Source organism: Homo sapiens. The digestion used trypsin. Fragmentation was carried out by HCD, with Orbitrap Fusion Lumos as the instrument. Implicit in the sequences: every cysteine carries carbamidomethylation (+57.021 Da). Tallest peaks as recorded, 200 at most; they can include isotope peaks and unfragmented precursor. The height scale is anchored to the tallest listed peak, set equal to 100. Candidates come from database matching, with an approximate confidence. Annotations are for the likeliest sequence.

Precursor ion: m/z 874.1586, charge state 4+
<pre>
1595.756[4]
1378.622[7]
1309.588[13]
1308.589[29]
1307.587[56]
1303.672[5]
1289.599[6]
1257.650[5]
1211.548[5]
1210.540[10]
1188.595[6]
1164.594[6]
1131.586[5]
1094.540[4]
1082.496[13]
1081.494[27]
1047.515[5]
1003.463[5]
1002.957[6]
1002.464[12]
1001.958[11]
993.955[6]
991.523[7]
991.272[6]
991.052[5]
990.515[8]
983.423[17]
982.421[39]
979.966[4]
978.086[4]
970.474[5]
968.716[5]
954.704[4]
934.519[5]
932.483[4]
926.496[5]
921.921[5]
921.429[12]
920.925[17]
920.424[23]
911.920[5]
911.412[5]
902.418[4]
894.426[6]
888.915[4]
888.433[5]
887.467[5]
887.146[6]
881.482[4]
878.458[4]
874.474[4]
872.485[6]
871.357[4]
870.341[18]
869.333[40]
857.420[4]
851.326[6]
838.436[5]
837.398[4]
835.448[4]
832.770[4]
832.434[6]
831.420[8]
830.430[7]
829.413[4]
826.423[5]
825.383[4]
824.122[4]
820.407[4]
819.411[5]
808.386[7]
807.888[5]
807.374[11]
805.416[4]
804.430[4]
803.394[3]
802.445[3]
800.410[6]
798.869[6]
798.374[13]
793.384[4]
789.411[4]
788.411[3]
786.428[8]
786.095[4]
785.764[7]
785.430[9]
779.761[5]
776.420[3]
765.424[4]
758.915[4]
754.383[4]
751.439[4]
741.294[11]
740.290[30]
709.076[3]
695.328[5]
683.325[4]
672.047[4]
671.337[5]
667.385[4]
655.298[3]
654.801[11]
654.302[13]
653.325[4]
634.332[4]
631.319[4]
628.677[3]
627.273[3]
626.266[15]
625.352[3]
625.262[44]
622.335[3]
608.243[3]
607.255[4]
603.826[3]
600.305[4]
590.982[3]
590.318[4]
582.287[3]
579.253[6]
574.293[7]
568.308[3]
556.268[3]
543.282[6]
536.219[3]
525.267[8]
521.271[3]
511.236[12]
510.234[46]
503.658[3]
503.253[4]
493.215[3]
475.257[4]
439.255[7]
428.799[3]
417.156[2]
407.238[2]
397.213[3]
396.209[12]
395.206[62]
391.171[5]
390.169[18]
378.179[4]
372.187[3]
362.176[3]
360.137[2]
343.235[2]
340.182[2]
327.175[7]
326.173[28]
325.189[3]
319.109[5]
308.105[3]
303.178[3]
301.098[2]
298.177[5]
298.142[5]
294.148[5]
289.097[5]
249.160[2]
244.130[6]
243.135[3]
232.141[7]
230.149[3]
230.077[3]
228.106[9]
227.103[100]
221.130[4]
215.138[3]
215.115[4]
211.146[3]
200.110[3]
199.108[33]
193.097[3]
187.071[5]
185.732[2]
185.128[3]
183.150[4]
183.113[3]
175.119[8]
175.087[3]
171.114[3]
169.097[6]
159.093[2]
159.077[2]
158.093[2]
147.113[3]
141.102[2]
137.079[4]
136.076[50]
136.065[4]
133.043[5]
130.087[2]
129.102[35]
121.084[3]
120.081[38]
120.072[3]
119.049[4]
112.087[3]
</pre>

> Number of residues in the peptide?
It contains 31 residues.

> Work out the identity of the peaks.
175.12 y1 +R | 232.14 y2 +G | 395.21 y3 +Y | 510.23 y4 +D | 625.26 y5 +N[Deamidated] | 740.29 y6 +D | 869.33 y7 +E | 982.42 y8 +L | 1081.49 y9 +V | 1210.54 y10 +E | 1307.59 y11 +P | 654.30 y11²⁺ | 1378.62 y12 +A | 187.07 b2 +EG | 543.28 b5 +IKD | 600.31 b6 +G | 671.34 b7 +A | 1047.52 b10 +TM[Oxidation]K | 807.37 b15²⁺ | 920.42 b17²⁺ +PE | 1001.96 b18²⁺ +Y | 158.09 y1-NH3 | 215.12 y2-NH3 | 378.18 y3-NH3 | 493.22 y4-NH3 | 607.26 y5-H2O | 608.24 y5-NH3 | 851.33 y7-H2O | 525.27 b5-H2O | 582.29 b6-H2O | 653.33 b7-H2O | 754.38 b8-H2O | 798.37 b15-H2O²⁺ | 911.41 b17-H2O²⁺ | 159.08 a2 | 141.10 int(AP-CO) | 169.10 int(AP) | 171.11 int(GI) | 199.11 int(TP) | 227.10 int(PE) | 243.14 int(LE) | 244.13 int(KD) | 298.14 int(APE) | 301.10 int(CGT-H2O) | 319.11 int(CGT) | 326.17 int(PEV) | 390.17 int(PEY) | 397.21 int(APEV) | 439.26 int(PEVL) | 503.25 int(PEYL) | 574.29 int(PEYLA) | 683.33 int(PEVLED) | 112.09 immonium R-NH3 | 120.08 immonium F | 133.04 immonium C(cam) | 136.08 immonium Y | 121.08 immonium F isotope | 137.08 immonium Y isotope | 200.11 int(TP) isotope | 228.11 int(PE) isotope | 327.18 int(PEV) isotope | 391.17 int(PEY) isotope | 396.21 y3 isotope | 511.24 y4 isotope | 626.27 y5 isotope | 627.27 y5 2nd isotope | 654.80 y11²⁺ isotope | 655.30 y11²⁺ 2nd isotope | 741.29 y6 isotope | 798.87 b15-H2O²⁺ isotope | 870.34 y7 isotope | 911.92 b17-H2O²⁺ isotope | 920.93 b17²⁺ isotope | 921.43 b17²⁺ 2nd isotope | 983.42 y8 isotope | 1002.46 b18²⁺ isotope | 1082.50 y9 isotope | 1211.55 y10 isotope | 1308.59 y11 isotope | 1309.59 y11 2nd isotope

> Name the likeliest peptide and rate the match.
EGIKDGATM[Oxidation]KTFCGTPEYLAPEVLEDN[Deamidated]DYGR
Est. probability: 90%

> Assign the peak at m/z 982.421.
The peak at m/z 982.421 is assigned to y8, which represents the last 8 residues (LEDNDYGR), charge 1+.

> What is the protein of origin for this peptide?
RAC-alpha serine/threonine-protein kinase (AKT1, P31749), residues 298 to 328.

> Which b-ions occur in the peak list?
b2, b5, b6, b7, b10, b15, b17 and b18.